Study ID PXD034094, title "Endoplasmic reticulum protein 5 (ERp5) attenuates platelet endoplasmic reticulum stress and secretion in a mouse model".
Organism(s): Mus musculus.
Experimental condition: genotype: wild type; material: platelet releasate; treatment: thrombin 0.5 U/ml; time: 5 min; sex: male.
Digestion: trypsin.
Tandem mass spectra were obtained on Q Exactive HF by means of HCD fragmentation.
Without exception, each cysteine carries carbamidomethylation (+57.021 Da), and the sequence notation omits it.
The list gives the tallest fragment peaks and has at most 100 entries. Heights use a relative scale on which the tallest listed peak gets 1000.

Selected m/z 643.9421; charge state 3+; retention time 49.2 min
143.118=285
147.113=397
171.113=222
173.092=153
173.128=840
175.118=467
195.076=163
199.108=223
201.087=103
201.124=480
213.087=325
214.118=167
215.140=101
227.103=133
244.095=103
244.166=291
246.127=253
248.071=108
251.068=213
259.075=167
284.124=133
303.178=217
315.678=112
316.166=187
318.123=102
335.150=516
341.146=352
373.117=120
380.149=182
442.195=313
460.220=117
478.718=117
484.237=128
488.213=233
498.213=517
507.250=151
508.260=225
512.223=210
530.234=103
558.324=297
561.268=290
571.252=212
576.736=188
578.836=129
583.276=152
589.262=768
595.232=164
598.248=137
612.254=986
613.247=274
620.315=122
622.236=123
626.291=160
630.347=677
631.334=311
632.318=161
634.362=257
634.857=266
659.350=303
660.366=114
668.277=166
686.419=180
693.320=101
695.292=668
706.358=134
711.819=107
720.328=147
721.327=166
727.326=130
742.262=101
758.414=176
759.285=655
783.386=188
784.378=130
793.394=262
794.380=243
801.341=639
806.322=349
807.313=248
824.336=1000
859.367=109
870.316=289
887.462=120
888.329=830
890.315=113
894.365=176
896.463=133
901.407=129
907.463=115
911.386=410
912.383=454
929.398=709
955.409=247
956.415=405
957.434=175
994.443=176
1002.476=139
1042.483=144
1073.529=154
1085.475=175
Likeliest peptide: TPENFPDAGLEM[Oxidation]NYCR, high
Mods: oxidation on M12 | Chemical formula: C81H120N22O29S2 | Theoretical neutral mass: 1928.8033 Da | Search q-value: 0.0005 | Source protein: Plasminogen (Plg, P20918) | Neutral mass: 1928.804 Da
Fragment annotation:
175.118	y1
335.150	y2
498.213	y3
612.254	y4
759.285	y5
380.149	y5++
888.329	y6
199.108	b2
442.195	b4
589.262	b5
801.341	b7
929.398	b9
1042.483	b10
318.123	y2-NH3
595.232	y4-NH3
695.292	y5-CH4SO
742.262	y5-NH3
824.336	y6-CH4SO
870.316	y6-H2O
994.443	y8-CH4SO
571.252	b5-H2O
911.386	b9-H2O
171.113	a2
561.268	a5
901.407	a9
244.095	internal DAG
284.124	internal PDA
341.146	internal PEN
488.213	internal PENF
583.276	internal PDAGLE
912.383	b9-H2O iso1